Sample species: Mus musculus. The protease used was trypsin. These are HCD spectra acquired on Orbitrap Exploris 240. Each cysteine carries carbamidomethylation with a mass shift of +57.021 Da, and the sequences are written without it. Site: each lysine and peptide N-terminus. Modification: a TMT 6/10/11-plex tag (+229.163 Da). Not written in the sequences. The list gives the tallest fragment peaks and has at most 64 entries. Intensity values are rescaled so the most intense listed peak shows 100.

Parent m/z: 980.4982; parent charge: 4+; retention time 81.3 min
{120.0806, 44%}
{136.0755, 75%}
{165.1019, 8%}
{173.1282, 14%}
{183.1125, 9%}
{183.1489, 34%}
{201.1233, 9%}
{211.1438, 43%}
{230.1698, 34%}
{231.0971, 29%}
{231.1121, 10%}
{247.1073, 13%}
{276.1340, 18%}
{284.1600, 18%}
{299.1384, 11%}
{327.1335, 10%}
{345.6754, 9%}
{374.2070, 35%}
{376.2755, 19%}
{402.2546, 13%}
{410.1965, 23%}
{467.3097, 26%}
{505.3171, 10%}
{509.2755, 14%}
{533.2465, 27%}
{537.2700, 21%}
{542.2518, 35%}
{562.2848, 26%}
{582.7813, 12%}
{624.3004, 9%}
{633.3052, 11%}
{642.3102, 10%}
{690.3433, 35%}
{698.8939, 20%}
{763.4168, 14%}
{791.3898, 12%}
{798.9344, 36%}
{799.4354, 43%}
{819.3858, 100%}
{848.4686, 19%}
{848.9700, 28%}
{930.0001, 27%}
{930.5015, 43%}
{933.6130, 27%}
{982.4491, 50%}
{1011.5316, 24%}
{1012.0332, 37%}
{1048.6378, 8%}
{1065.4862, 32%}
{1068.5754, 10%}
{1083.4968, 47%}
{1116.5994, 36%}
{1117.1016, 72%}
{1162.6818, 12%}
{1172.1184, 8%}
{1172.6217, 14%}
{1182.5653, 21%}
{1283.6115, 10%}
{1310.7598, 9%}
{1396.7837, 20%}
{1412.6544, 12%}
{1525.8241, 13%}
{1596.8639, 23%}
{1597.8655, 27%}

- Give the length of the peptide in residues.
  Number of residues: 27.

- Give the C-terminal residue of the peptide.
  K = lysine.

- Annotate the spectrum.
  376.2755 = y1 +K | 505.3171 = y2 +E | 933.6130 = y4 +AK | 467.3097 = y4^2 | 1048.6378 = y5 +D | 1162.6818 = y6 +N | 1396.7837 = y8 +SF | 698.8939 = y8^2 | 1525.8241 = y9 +E | 763.4168 = y9^2 | 509.2755 = y9^3 | 1596.8639 = y10 +A | 798.9344 = y10^2 | 848.4686 = y11^2 +V | 930.0001 = y12^2 +Y | 1011.5316 = y13^2 +Y | 1116.5994 = y15^2 +PL | 402.2546 = b2 +TA | 562.2848 = b3 +C | 690.3433 = b4 +Q | 819.3858 = b5 +E | 982.4491 = b6 +Y | 1083.4968 = b7 +T | 1182.5653 = b8 +V | 1283.6115 = b9 +T | 1412.6544 = b10 +E | 1172.1184 = y16-NH3^2 | 1065.4862 = b7-H2O | 791.3898 = a5 | 173.1282 = internal TV-CO | 183.1125 = internal TV-H2O | 183.1489 = internal PL-CO | 201.1233 = internal TV | 211.1438 = internal PL | 231.0971 = internal TE | 276.1340 = internal FQ | 299.1384 = internal YY-CO | 327.1335 = internal YY | 374.2070 = internal PLY | 537.2700 = internal PLYY | 120.0806 = immonium F | 136.0755 = immonium Y | 230.1698 = cleaved tag | 799.4354 = y10^2 isotope | 848.9700 = y11^2 isotope | 930.5015 = y12^2 isotope | 1012.0332 = y13^2 isotope | 1117.1016 = y15^2 isotope | 1172.6217 = y16-NH3^2 isotope | 1597.8655 = y10 isotope

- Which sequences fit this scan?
  TACQEYTVTEFQPLYYVAESFNDAKEK - near certain

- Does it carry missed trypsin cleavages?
  Yes, 1: after K25.

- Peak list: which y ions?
  y1, y2, y4, y5, y6, y8, y9, y10, y11, y12, y13 and y15.

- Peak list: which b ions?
  b2, b3, b4, b5, b6, b7, b8, b9 and b10.